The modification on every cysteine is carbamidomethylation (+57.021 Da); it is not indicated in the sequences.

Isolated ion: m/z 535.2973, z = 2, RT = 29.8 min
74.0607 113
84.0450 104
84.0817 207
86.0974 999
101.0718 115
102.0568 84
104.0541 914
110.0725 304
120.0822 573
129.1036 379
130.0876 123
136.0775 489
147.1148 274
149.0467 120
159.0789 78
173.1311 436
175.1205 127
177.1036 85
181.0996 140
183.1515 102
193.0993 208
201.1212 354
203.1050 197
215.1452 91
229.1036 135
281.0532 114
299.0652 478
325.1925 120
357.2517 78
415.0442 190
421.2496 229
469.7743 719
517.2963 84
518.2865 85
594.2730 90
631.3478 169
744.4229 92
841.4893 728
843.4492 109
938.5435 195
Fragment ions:
- 147.1148: y1
- 631.3478: y5
- 841.4893: y7
- 421.2496: y7++
- 938.5435: y8
- 469.7743: y8++
- 229.1036: b2
- 129.1036: y1-H2O
- 130.0876: y1-NH3
- 325.1925: int(PIN)
- 84.0450: immonium E-H2O
- 84.0817: immonium K-NH3
- 86.0974: immonium L/I
- 101.0718: immonium Q
- 102.0568: immonium E
- 104.0541: immonium M
Proposed peptide: MPPINLQEK, 0.99
Mods: none
Calculated mass: 1068.5638 Da
Bond coverage: 4 of 8
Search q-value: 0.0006
Source protein: Enhancer of mRNA-decapping protein 4 (EDC4, Q6P2E9)
Organism: Homo sapiens
Neutral mass: 1068.580 Da
Specificity: one end was not made by the enzyme

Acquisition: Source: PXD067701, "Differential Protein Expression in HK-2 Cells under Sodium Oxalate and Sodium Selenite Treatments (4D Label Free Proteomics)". Species: Homo sapiens. The sample: strain: HK-2; material: cells. Proteolysis: trypsin. Fragmentation was carried out by HCD, with Q Exactive as the instrument.